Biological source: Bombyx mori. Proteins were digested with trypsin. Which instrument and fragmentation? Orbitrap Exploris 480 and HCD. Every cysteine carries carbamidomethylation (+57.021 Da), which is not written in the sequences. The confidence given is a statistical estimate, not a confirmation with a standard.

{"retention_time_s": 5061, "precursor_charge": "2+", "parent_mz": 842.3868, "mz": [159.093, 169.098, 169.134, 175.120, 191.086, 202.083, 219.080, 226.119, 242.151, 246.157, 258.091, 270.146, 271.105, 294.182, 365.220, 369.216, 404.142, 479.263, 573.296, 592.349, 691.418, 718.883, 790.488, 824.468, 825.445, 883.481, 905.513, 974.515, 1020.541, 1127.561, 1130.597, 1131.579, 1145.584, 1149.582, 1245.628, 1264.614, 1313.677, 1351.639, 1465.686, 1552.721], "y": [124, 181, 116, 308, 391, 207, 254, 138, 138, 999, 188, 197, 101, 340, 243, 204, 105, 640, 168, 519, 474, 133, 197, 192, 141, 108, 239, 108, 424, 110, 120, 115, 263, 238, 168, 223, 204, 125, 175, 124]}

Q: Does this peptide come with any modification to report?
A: No, nothing to report.

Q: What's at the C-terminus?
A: It is lysine (K).

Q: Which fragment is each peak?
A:
m/z 191.086: a2
m/z 202.083: internal SGG
m/z 219.080: b2
m/z 258.091: b3-18
m/z 294.182: y2
m/z 365.220: y3
m/z 479.263: y4
m/z 592.349: y5
m/z 691.418: y6
m/z 790.488: y7
m/z 905.513: y8
m/z 1020.541: y9
m/z 1131.579: y10-18
m/z 1149.582: y10
m/z 1264.614: y11
m/z 1351.639: y12
m/z 1465.686: y14
m/z 1552.721: y15

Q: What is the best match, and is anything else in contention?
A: {"MSGGSDEDDVVINAFK": "high, 90%"}

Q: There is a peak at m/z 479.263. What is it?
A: At m/z 479.263 the ion is y4, which denotes the last 4 residues (NAFK), charge 1+.

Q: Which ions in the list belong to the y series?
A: y2, y3, y4, y5, y6, y7, y8, y9, y10, y11, y12, y14 and y15.

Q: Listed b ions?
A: b2.

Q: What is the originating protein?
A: Myosin regulatory light chain 2 (Q1HPS0), residues 120 to 135.